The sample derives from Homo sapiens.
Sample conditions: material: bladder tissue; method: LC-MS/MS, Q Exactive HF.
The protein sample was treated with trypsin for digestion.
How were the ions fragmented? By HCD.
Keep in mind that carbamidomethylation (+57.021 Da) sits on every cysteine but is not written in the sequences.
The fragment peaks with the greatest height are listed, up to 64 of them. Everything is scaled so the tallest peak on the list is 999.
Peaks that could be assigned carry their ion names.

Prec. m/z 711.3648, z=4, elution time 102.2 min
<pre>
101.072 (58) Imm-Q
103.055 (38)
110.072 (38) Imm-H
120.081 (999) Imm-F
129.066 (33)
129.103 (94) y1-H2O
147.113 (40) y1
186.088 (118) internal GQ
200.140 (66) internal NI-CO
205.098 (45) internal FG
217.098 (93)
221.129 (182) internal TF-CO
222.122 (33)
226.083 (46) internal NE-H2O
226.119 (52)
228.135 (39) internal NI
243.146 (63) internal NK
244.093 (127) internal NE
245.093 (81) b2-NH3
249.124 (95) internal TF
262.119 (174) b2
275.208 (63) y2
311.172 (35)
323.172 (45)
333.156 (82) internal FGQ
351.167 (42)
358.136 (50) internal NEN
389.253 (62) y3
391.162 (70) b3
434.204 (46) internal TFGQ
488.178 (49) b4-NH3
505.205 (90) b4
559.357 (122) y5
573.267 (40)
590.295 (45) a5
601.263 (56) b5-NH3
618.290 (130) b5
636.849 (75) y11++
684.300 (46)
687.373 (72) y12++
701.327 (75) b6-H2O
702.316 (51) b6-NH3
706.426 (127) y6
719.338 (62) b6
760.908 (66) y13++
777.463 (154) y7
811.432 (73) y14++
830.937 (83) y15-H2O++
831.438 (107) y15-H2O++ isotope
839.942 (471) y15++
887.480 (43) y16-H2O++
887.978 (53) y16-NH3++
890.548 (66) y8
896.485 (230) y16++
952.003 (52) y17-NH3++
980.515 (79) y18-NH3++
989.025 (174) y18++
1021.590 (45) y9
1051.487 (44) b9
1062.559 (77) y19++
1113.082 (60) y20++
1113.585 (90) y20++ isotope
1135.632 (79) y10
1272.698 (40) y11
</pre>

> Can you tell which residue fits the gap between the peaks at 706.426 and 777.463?
The separation is 71.037, consistent with alanine (A) at residue mass 71.037.

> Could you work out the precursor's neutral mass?
The m/z less the proton mass (1.00728), all multiplied by 4, is 2841.430 Da.

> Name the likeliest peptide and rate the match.
1. FNENITFGQLGTFTHNMLAFGLNKK (prob. 99%)